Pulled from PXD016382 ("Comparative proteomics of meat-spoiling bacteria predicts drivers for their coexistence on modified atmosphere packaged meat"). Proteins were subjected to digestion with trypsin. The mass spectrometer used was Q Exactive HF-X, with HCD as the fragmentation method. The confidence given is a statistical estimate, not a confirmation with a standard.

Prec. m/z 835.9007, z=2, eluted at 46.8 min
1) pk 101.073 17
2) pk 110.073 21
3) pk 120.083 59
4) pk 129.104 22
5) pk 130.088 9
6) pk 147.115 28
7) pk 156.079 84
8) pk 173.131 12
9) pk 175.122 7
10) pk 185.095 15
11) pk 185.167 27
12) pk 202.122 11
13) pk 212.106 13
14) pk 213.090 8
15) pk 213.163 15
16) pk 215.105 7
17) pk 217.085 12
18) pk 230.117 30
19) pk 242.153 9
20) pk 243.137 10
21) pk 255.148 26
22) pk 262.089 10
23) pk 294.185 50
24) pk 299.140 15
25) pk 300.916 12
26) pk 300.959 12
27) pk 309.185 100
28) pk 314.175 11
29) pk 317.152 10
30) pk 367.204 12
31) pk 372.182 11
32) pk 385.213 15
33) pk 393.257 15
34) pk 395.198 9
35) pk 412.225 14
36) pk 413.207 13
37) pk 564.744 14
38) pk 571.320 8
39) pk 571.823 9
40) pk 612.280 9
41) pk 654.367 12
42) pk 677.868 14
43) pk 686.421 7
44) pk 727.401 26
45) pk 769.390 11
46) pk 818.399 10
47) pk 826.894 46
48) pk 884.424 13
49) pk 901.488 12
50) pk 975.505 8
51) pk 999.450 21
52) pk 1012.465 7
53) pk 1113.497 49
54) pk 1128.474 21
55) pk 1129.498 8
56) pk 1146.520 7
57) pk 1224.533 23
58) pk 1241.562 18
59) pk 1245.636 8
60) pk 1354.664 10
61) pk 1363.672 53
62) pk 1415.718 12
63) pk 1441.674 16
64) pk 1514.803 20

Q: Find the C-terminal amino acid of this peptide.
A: Lysine (K)

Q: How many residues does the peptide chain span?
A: It contains 14 residues.

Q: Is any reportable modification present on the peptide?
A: No, none to report.

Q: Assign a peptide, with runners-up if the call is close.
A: QTSLQNDDDNFVFK
Match probability: 0.99

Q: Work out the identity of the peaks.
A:
y1	147.115
y2	294.185
y3	393.257
y5	654.367
y6	769.390
y7	884.424
y8	999.450
y9	1113.497
y10	1241.562
y11	1354.664
y12	1441.674
b2	230.117
b3	317.152
y1-H2O	129.104
y1-NH3	130.088
y10-NH3	1224.533
y10-H2O++	612.280
b2-H2O	212.106
b2-NH3	213.090
b3-H2O	299.140
b4-H2O	412.225
b4-NH3	413.207
a1	101.073
a2	202.122
precursor-H2O++	826.894
internal LQ	242.153
imm F	120.083

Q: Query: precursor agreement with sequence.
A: Using the theoretical m/z of 835.8865, one obtains an error of +17.0 ppm.

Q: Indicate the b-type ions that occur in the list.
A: b2 and b3.